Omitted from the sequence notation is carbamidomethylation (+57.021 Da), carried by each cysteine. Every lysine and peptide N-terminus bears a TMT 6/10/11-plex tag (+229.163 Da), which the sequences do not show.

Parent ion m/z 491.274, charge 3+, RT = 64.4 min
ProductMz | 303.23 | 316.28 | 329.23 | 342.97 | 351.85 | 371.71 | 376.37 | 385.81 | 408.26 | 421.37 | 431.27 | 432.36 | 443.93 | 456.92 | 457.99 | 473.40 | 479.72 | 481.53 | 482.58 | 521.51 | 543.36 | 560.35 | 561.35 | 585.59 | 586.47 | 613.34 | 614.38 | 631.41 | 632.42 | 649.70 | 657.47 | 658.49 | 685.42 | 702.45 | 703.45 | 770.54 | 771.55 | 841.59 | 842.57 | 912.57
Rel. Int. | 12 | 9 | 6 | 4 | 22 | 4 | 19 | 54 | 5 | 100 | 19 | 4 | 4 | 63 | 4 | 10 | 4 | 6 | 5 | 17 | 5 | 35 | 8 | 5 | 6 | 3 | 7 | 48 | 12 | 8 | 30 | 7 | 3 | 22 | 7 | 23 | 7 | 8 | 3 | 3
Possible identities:
- NLEAIAAEQQR - 99%
Formula: C59[13C]4H107N18[15N]O21
Calculated mass: 1470.7993 Da
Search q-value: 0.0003
Measured neutral mass: 1470.800 Da
Order not shown by the fragments: N1-E3, Q10-R11
Peak labels:
  303.23 y2
  316.28 a1 or y5++
  351.85 y6++
  385.81 b5++
  408.26 y7++
  421.37 b6++
  431.27 y3
  432.36 y3 isotope
  443.93 y8++
  456.92 b7++
  521.51 b8++
  543.36 y4-NH3
  560.35 y4
  561.35 y4 isotope
  585.59 b9++
  586.47 b3
  613.34 y5-H2O
  614.38 y5-NH3
  631.41 y5
  632.42 y5 isotope
  657.47 b4
  658.49 b4 isotope
  685.42 y6-NH3
  702.45 y6
  703.45 y6 isotope
  770.54 b5
  771.55 b5 isotope
  841.59 b6
  842.57 b6 isotope
  912.57 b7

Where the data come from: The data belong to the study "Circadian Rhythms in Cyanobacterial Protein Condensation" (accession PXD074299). Organism(s): Synechococcus elongatus PCC 7942 = FACHB-805. Experimental condition: strain: PCC 7942; time: dawn; extract: insoluble pellet fraction. The sample was digested using trypsin. Acquisition: CID on Orbitrap Fusion Lumos. Fragment tolerance: 0.5 m/z.